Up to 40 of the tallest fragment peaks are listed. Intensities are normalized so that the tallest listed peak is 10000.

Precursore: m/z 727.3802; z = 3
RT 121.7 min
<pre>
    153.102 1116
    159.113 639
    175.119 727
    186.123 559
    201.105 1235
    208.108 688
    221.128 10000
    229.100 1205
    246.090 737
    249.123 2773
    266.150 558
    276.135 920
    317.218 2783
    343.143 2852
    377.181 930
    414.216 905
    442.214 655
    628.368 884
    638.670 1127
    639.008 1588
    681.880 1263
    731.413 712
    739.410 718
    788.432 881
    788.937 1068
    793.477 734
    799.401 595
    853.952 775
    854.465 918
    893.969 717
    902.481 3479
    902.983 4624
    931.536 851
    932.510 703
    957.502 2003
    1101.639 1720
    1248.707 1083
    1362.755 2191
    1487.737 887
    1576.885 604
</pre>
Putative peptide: TFQPMNVNFGLFRPVDGLK, probability 99%
PTMs: none
Monoisotopic mass: 2179.1248 Da
Order not shown by the fragments: T1-F2, G10-L11, F12-R13, P14-D16, G17-K19
Matched peaks:
221.128	a2
902.983	y16^2+i
902.481	y16^2
343.143	int. PMN
317.218	y3
249.123	b2
1362.755	y12
957.502	y17-18^2
1101.639	y10
681.880	y12^2
201.105	int. PM-28
229.100	int. PM
1248.707	y11
788.937	y14^2+i
377.181	b3
276.135	int. FQ
628.368	y6
788.432	y14^2
931.536	y8
853.952	y15^2
246.090	int. MN
893.969	y16-17^2
731.413	y13^2
442.214	int. PMNV
159.113	y3^2

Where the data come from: The study's record names Alteromonas macleodii and Ruegeria pomeroyi DSS-3. Recorded for this sample: strain: DSS-3; material: cells; medium: glucose + acetate. The digesting enzyme was trypsin. Spectrometer: Orbitrap Fusion.